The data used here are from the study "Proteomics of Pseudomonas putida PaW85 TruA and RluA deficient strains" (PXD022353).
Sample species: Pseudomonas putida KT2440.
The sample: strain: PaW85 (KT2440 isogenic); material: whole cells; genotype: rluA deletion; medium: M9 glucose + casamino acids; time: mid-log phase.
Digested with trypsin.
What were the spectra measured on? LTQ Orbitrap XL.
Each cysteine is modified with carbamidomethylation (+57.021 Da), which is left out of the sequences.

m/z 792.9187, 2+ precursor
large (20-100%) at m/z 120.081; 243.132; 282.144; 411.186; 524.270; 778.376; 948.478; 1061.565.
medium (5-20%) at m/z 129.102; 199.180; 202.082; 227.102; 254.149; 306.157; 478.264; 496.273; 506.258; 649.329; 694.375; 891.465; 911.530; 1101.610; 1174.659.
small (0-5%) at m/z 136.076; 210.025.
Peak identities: 306.157 is y2+ +RM | 649.329 is y5+ +TLE | 778.376 is y6+ +E | 891.465 is y7+ +L | 948.478 is y8+ +G | 1061.565 is y9+ +L | 1174.659 is y10+ +L | 282.144 is b3+ +[Gln->pyro-Glu]-QGL | 411.186 is b4+ +E | 524.270 is b5+ +L | 694.375 is b7+ +LG | 506.258 is b5-H2O+ | 254.149 is a3+ | 496.273 is a5+ | 243.132 is int. LE
Top hit: [Gln->pyro-Glu]-QGLELLGLETLERM
How sure: 99%
PTMs: cyclisation to pyroglutamate on the N-terminus; Elemental formula: C69H117N17O23S; Error: -0.0 ppm; Matched intensity: 80%; Measured neutral mass: 1583.823 Da; Stretches of unproven order: Q1-L3, T10-E12, R13-M14